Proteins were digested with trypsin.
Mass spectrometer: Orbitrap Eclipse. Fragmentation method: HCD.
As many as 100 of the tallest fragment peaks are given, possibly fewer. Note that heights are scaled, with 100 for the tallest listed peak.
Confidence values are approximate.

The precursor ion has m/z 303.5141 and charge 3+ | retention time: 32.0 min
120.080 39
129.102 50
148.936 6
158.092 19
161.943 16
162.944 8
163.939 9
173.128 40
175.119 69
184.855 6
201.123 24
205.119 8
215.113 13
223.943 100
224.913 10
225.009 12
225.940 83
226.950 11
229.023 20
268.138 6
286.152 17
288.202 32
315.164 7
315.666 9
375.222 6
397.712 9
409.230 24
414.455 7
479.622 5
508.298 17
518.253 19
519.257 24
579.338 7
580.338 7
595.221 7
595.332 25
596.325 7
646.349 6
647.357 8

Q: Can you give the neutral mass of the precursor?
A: The expression (m/z − 1.00728) × 3 evaluates to 907.520 Da.

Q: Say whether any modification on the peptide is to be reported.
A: None to report.

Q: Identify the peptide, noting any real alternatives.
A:
#1 TVLSVPHR, probability 99%

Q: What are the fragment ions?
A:
y1-NH3 158.092
a2 173.128
y1 175.119
b2 201.123
y3++ 205.119
y3 409.230
y4 508.298
y5 595.332

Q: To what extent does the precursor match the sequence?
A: Since the calculated m/z is 303.5153, the error works out to -3.8 ppm.

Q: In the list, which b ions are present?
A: b2.

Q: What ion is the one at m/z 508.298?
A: The peak at m/z 508.298 is y4: the last 4 residues (VPHR), charge 1+.

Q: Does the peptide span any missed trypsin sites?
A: None present.